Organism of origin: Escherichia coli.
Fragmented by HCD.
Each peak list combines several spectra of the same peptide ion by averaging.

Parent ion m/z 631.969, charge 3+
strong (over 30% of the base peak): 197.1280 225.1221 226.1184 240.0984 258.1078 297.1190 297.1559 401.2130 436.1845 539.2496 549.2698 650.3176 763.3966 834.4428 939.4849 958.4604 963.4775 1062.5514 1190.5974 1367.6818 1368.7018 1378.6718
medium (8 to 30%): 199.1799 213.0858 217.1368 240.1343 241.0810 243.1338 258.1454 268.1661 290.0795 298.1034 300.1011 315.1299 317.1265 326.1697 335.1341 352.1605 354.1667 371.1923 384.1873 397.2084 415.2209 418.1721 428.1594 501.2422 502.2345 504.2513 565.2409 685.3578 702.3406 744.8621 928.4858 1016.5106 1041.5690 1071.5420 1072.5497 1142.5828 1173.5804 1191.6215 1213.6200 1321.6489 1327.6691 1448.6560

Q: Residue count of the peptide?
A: Residues: 16.

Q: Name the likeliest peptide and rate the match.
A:
1. EIEQGM[+15.9949]QVEALTLC[+57.0215]EK: 0.99

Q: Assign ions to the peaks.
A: 225.1221 = b2-H2O, 243.1338 = b2, 258.1454 = y2-H2O, 297.1190 = internal EQG-H2O, 315.1299 = internal EQG, 354.1667 = b3-H2O, 371.1923 = internal IEQ, 415.2209 = internal EALT, 418.1721 = y3-H2O, 436.1845 = y3, 539.2496 = b5-H2O, 549.2698 = y4, 650.3176 = y5, 763.3966 = y6, 834.4428 = y7, 963.4775 = y8, 1062.5514 = y9, 1173.5804 = y10-NH3, 1190.5974 = y10